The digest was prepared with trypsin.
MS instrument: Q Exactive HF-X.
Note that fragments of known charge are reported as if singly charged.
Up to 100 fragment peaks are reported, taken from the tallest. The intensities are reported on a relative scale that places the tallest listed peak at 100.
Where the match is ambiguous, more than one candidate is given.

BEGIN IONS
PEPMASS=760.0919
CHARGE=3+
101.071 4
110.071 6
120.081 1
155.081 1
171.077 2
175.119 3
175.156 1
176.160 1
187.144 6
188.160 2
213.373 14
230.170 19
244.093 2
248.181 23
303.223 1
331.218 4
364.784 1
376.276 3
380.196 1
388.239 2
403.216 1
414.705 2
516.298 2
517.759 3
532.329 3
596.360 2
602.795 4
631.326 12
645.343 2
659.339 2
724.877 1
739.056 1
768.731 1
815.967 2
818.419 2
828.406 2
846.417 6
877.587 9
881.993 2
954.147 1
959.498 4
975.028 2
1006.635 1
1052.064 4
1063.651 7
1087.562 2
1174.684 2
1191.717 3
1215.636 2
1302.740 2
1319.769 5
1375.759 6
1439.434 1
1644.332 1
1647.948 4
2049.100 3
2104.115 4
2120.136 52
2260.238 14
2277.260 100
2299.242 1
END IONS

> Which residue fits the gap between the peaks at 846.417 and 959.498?
The gap equals 113.081 and corresponds to leucine or isoleucine (L/I), which has a residue mass of 113.084.

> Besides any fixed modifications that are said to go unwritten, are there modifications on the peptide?
Yes. Modification(s): a TMT 6/10/11-plex tag on the N-terminus, a TMT 6/10/11-plex tag on K15 and a TMT 6/10/11-plex tag on K16.

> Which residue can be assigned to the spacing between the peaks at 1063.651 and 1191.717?
The two peaks differ by 128.066; this matches glutamine (Q), residue mass 128.059.

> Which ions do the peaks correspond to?
230.17 [tag ion], 631.33 [b5+], 877.59 [y4+], 1063.65 [y6+], 846.42 [b7+], 1319.77 [y8+], 1647.95 [y11+], 959.50 [b8+], 331.22 [b1+], 101.07 [immonium Q], 376.28 [y1+], 1191.72 [y7+], 532.33 [y6++], 244.09 [internal-GAD], 516.30 [b4+], 1174.68 [y7-NH3+], 818.42 [a7+], 596.36 [y7++], 828.41 [b7-H2O+], 1087.56 [b9+], 881.99 [y12++], 815.97 [y11-NH3++], 1302.74 [y8-NH3+], 388.24 [b2+], 303.22 [a1+], 1006.64 [y5+]

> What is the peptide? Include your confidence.
1) [+229.1629]-TGGADQSLQQGEGSK[+229.1629]K[+229.1629]: 0.99

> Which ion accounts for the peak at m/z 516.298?
The signal at m/z 516.298 is annotated b4+: the first 4 residues (TGGA), charge 1+.

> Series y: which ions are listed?
y1, y4, y5, y6, y7, y8, y11 and y12.